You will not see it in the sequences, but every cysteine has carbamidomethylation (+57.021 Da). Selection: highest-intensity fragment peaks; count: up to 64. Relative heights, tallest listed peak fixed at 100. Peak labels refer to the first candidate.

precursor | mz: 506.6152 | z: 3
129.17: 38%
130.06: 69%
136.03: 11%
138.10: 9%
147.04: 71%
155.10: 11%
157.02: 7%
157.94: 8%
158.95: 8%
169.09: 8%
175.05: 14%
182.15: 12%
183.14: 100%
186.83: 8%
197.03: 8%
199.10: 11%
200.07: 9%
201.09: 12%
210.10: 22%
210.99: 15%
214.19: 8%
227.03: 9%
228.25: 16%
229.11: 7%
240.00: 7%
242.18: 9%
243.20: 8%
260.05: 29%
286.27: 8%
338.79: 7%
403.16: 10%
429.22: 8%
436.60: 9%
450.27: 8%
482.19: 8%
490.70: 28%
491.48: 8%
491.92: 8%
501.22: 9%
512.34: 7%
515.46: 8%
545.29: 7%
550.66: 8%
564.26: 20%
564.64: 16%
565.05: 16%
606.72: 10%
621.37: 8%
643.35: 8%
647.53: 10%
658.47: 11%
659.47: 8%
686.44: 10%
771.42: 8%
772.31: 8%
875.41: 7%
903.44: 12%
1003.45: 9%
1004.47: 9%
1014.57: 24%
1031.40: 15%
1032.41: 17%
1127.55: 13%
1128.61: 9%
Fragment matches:
* 147.04 = y1 +K
* 338.79 = y8^3
* 621.37 = y10^2 +LD
* 129.17 = y1-18
* 564.64 = y9^2 or b9^2
Peptide call: EFLDIQLRINEK (75%); AQDSVLRTEKEIK at M+1 (15%)
Different peptides fit this precursor.
Measured neutral mass: 1516.824 Da

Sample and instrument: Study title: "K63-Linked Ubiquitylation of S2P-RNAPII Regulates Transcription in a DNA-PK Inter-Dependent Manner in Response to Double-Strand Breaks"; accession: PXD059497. In terms of species, the sample is from Homo sapiens. Sample conditions: strain: U2OS; material: cell lysate immunoprecipitate; treatment: neocarzinostatin; time: 30 min; antibody: S2P-RNAPII; extract: immunoprecipitation, on-bead digestion. The peptides result from digestion with trypsin. How were the spectra acquired? On Orbitrap Fusion Lumos, using HCD. Low-resolution MS/MS; allow 0.5 m/z on fragment masses.